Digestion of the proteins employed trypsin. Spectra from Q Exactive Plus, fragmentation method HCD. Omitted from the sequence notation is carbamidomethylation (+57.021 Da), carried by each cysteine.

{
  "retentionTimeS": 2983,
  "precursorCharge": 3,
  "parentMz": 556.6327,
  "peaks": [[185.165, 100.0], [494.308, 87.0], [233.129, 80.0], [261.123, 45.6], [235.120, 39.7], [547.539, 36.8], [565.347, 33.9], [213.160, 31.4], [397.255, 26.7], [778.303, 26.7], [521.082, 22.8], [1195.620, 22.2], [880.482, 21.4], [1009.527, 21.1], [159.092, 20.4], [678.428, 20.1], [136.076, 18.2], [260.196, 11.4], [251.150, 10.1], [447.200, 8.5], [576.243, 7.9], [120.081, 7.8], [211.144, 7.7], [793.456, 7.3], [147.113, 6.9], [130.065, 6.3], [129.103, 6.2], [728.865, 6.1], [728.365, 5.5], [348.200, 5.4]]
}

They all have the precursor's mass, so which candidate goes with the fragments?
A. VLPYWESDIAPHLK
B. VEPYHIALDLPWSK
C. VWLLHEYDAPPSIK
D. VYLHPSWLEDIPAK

The peptide is VLPYWESDIAPHLK (A).

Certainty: secure
Explained peaks:
| m/z | ion |
|---|---|
| 185.165 | a2 |
| 494.308 | y4 |
| 233.129 | PY-CO internal |
| 261.123 | PY internal |
| 235.120 | PH internal |
| 565.347 | y5 |
| 213.160 | b2 |
| 397.255 | y3 |
| 778.303 | PYWESD internal |
| 1195.620 | y10 |
| 880.482 | y8 |
| 1009.527 | y9 |
| 159.092 | imm. W |
| 678.428 | y6 |
| 136.076 | imm. Y |
| 260.196 | y2 |
| 251.150 | HL internal |
| 447.200 | PYW internal |
| 576.243 | PYWE internal |
| 211.144 | LP internal |
| 793.456 | y7 |
| 147.113 | y1 |
| 129.103 | y1-H2O |
| 728.865 | y12++ M+1 |
| 728.365 | y12++ |
| 348.200 | PHL internal |